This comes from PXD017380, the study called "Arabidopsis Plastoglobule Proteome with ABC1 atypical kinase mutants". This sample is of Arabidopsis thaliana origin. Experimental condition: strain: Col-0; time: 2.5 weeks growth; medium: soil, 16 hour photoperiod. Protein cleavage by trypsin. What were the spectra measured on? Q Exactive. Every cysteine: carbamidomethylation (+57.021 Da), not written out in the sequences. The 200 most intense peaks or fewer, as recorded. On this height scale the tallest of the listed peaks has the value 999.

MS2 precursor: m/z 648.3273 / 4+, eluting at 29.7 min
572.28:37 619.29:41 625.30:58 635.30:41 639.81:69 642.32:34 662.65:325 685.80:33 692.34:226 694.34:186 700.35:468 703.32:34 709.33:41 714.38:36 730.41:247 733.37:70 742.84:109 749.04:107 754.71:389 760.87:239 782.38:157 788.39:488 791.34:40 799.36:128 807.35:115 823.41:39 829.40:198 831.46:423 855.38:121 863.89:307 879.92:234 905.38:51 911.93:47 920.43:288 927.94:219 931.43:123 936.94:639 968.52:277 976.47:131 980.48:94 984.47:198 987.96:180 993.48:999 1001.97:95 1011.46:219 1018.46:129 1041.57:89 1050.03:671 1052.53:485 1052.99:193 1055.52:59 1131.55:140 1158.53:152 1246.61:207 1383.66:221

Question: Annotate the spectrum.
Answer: 730.41 [y7] | 831.46 [y8 +T] | 968.52 [y9 +H] | 1246.61 [y11 +YD] | 1383.66 [y12 +H] | 692.34 [y12^2+] | 760.87 [y13^2+ +H] | 829.40 [y14^2+ +H] | 879.92 [y15^2+ +T] | 936.94 [y16^2+ +N] | 993.48 [y17^2+ +L] | 662.65 [y17^3+] | 1050.03 [y18^2+ +I] | 700.35 [y18^3+] | 1131.55 [y19^2+ +Y] | 754.71 [y19^3+] | 788.39 [y20^3+ +T] | 987.96 [b17^2+] | 927.94 [y16-H2O^2+] | 984.47 [y17-H2O^2+] | 1052.53 [b9-H2O]

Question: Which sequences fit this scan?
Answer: {"NLTYILNTHHHYDHTGGNLELK": "confident, 99%"}

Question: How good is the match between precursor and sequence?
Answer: Theory gives m/z 648.3254; the error is then +3.0 ppm.

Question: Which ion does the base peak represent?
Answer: At m/z 993.48 the ion is y17^2+, which denotes the last 17 residues (LNTHHHYDHTGGNLELK), charge 2+.

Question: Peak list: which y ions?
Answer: y7, y8, y9, y11, y12, y13, y14, y15, y16, y17, y18, y19 and y20.

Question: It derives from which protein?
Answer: Probable hydroxyacylglutathione hydrolase 2, chloroplastic (GLX2-4, Q8LDW8), residues 121 to 142 (other genes whose proteins hold it: 5).